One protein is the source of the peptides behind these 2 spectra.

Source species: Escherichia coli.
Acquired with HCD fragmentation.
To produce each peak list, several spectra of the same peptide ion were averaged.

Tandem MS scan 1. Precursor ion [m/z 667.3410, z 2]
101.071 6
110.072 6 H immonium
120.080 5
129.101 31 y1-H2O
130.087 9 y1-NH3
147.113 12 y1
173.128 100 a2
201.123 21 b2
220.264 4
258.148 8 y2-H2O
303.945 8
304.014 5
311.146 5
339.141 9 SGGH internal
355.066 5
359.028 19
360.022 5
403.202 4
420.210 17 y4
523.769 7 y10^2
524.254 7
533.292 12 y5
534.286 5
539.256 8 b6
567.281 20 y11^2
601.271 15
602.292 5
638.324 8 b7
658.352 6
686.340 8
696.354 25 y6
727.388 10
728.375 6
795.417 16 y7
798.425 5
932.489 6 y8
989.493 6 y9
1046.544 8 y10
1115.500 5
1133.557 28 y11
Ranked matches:
- TVSGGHVYIGSEK - near certain

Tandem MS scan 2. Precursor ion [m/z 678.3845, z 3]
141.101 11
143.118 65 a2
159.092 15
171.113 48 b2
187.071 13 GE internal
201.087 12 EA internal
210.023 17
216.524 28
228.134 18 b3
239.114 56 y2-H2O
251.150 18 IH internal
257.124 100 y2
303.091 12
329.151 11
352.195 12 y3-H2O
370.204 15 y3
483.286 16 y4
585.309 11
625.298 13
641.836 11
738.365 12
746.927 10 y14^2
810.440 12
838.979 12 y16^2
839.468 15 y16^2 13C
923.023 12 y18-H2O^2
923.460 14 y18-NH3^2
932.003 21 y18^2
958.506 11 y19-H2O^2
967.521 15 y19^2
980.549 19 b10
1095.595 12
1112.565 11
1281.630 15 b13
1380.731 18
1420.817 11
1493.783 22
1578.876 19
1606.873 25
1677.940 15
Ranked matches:
- VAGEALSRPVVSDGLVLIHT - near certain

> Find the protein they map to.
Outer membrane protein assembly factor BamB (bamB, P77774).

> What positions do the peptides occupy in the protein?
TVSGGHVYIGSEK (116-128), VAGEALSRPVVSDGLVLIHT (147-166).

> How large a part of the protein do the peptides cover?
Coverage by residue: 33 of 392 (8%).